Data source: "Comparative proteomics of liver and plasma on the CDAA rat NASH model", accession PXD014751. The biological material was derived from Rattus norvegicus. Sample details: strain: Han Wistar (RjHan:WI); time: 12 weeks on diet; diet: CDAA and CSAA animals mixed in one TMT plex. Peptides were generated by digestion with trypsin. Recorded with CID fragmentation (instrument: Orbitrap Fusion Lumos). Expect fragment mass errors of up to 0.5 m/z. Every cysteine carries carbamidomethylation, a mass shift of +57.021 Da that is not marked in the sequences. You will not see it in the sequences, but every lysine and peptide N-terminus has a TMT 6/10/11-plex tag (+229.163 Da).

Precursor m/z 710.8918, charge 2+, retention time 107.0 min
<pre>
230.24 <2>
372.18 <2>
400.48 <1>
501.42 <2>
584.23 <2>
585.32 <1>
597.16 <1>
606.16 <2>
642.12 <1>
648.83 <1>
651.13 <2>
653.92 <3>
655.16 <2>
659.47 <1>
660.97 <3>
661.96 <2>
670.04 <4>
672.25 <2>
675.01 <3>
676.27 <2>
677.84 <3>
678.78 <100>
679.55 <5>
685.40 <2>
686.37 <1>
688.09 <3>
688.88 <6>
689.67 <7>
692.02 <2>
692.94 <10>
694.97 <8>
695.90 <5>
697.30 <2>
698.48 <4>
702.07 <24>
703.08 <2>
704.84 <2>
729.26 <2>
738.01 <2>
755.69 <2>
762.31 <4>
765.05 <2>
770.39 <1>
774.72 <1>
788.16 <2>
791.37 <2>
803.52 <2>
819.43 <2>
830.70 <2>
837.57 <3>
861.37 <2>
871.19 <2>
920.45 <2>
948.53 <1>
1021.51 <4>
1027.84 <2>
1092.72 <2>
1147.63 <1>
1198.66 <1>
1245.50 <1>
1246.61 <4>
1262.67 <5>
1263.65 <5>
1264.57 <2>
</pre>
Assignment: GLTTCVSAQVR [0.90]
Mods: only the fixed ones; Formula: C56[13C]4H106N17[15N]O19S; Calculated monoisotopic mass: 1419.7707 Da; Precursor error: -1.2 ppm; Bond coverage: 4 of 10; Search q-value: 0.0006; Specificity: one end was not made by the enzyme; Order taken from the database: G1-L2, T3-C5, S7-V10
Peak identities: 702.07 -> precursor-H2O 2+ | 762.31 -> b5 | 861.37 -> b6 | 1021.51 -> y9 | 1246.61 -> b10